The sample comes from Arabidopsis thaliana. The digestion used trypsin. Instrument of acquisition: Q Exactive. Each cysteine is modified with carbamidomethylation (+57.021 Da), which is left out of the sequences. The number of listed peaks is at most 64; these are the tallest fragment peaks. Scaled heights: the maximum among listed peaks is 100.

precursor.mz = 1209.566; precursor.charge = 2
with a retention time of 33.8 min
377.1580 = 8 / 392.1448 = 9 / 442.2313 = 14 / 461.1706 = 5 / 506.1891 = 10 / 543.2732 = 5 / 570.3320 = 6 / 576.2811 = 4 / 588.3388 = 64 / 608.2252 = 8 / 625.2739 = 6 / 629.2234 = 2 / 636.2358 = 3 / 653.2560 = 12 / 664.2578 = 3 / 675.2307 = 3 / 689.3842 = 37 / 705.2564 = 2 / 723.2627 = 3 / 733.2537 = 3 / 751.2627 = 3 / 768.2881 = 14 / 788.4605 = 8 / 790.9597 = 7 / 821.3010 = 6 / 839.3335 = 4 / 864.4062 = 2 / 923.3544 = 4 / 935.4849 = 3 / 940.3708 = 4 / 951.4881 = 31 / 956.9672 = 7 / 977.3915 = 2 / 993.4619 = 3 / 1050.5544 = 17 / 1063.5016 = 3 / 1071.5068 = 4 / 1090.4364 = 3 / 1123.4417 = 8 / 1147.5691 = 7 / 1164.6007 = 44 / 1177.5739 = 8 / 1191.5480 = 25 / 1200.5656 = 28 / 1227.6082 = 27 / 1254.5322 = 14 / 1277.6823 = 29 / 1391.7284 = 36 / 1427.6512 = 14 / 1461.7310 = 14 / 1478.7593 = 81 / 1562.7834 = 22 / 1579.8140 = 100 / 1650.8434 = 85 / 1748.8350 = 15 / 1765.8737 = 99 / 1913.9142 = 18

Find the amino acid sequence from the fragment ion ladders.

Converting the precursor at m/z 1209.566 (2+) to neutral mass gives 2417.117 Da.

y ions read from the C-terminal end; the starting point is water plus a proton (19.018):
y 588.3388: +569.3210 = a stretch of undetermined residues
y 689.3842: +101.0454 = T
y 788.4605: +99.0763 = V
y 951.4881: +163.0276 = M(+31.99)
y 1050.5544: +99.0663 = V
y 1164.6007: +114.0463 = N
y 1277.6823: +113.0816 = L/I
y 1391.7284: +114.0461 = N
y 1478.7593: +87.0309 = S
y 1579.8140: +101.0547 = T
y 1650.8434: +71.0294 = A
y 1765.8737: +115.0303 = D
Intact peptide (MH+) less the final y ion: 652.25 = a stretch of undetermined residues

b series, reading in from the N-terminus, initial value a proton (1.007):
b 392.1448: +391.1375 = a stretch of undetermined residues
b 506.1891: +114.0443 = N
b 653.2560: +147.0669 = F
b 768.2881: +115.0321 = D
b 839.3335: +71.0454 = A
b 940.3708: +101.0373 = T
b 1254.5322: +314.1614 = a gap that may be K + W (this step gives no order)

What the steps support is <391.1375>NFDATSNLNVM[+31.9898]VT<569.3210>; they leave the rest open. Each L may be isoleucine.

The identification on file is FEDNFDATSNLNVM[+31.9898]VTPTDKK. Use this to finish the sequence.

391.1375 = FED (calculated 391.138)
569.3210 = PTDKK (calculated 569.317)
Its calculated mass is 2417.106 Da, and the precursor gives 2417.117.

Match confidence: good
Labelled peaks: y5 588.34, y6 +T 689.38, y7 +V 788.46, y8 +M[+31.9898] 951.49, y9 +V 1050.55, y10 +N 1164.60, y11 +L 1277.68, y12 +N 1391.73, y13 +S 1478.76, y14 +T 1579.81, y15 +A 1650.84, y16 +D 1765.87, y17^2 +F 956.97, y19^2 +DN 1071.51, b3 +FED 392.14, b4 +N 506.19, b5 +F 653.26, b6 +D 768.29, b7 +A 839.33, b8 +T 940.37, b11 +SNL 1254.53, y5-H2O 570.33, y10-NH3 1147.57, y13-NH3 1461.73, y14-NH3 1562.78, y16-NH3 1748.84, b5-NH3 636.24, b6-NH3 751.26, b8-NH3 923.35, b10-H2O 1123.44, precursor-H2O^2 1200.57, PTDK internal 442.23